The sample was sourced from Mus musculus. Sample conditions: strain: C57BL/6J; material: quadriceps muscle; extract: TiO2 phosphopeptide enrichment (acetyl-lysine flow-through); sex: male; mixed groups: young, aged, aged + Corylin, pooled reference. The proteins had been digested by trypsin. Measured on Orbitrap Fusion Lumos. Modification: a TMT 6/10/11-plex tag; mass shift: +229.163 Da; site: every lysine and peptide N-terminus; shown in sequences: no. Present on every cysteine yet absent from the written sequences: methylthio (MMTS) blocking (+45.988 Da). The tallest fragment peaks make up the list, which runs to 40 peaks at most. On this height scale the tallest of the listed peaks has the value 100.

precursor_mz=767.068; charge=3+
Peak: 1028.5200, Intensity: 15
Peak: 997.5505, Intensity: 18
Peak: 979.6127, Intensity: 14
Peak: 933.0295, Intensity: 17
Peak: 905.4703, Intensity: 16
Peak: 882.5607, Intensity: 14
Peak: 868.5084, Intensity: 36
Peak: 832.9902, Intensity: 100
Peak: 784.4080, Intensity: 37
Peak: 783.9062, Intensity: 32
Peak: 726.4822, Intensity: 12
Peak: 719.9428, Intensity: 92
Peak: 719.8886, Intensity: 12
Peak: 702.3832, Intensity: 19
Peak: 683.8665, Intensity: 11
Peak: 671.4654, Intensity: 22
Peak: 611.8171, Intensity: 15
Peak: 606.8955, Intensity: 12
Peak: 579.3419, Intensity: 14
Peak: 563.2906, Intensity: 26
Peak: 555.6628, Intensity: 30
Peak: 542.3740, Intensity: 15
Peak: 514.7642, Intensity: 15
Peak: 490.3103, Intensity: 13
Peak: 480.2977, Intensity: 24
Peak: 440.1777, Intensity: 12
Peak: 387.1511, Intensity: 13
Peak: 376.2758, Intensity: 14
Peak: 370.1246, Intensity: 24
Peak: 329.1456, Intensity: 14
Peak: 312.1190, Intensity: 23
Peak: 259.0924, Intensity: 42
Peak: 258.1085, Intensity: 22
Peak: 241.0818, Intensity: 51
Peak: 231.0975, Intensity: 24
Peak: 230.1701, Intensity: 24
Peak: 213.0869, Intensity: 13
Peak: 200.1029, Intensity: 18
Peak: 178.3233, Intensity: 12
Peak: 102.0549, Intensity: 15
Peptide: SREDEIS[Phospho]PPPPNPVVK [fairly high]
Modified residues: phosphorylation on S7 | Matched intensity: 20% | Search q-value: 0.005 | Measured neutral mass: 2298.182 Da | Order not shown by the fragments: S1-P9, P11-N12, P13-V15
Fragment assignments:
102.0549: imm(E)
230.1701: whole tag
376.2758: y1+
490.3103: y7++
514.7642: b7-H3PO4++
563.2906: b8-H3PO4++
611.8171: b9-H3PO4++
671.4654: y4+
882.5607: y6+
979.6127: y7+
1028.5200: b7-H3PO4+